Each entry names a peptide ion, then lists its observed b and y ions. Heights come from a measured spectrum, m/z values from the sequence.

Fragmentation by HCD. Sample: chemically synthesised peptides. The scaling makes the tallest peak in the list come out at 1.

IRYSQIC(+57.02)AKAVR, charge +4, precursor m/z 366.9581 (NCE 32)
BEGIN PEAKS
175.119/0.606 y1
237.163/0.051 y4^2
270.192/0.475 b2
272.682/0.071 y5^2
274.187/0.222 y2
345.224/0.950 y3
352.697/0.687 y6^2
409.239/0.162 y7^2
433.256/0.162 b3
451.247/0.111 y11^3
473.319/0.758 y4
520.288/0.162 b4
544.357/1.000 y5
648.346/0.202 b5
704.387/0.929 y6
817.471/0.061 y7
END PEAKS

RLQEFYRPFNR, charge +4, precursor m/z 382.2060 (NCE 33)
BEGIN PEAKS
175.119/0.360 y1
199.629/0.040 b3^2
267.145/0.030 y4^2
270.192/0.710 b2
289.162/0.050 y2
333.843/0.010 y7^3
345.196/0.190 y5^2
398.251/0.330 b3
426.727/1.000 y6^2
436.230/0.070 y3
500.262/0.600 y7^2
527.294/0.240 b4
533.283/0.680 y4
564.783/0.290 y8^2
674.362/0.020 b5
837.425/0.010 b6
END PEAKS

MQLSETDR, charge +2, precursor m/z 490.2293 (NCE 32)
BEGIN PEAKS
175.119/0.260 y1
260.106/0.330 b2
290.146/0.020 y2
373.190/0.050 b3
391.194/0.130 y3
520.236/0.100 y4
589.265/0.020 b5
607.268/0.570 y5
720.352/1.000 y6
848.411/0.170 y7
END PEAKS

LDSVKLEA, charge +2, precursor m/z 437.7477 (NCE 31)
BEGIN PEAKS
229.118/0.950 b2
316.150/0.140 b3
332.182/0.100 y3
460.277/1.000 y4
543.314/0.800 b5
559.345/0.150 y5
646.377/0.640 y6
656.398/0.110 b6
761.404/0.620 y7
END PEAKS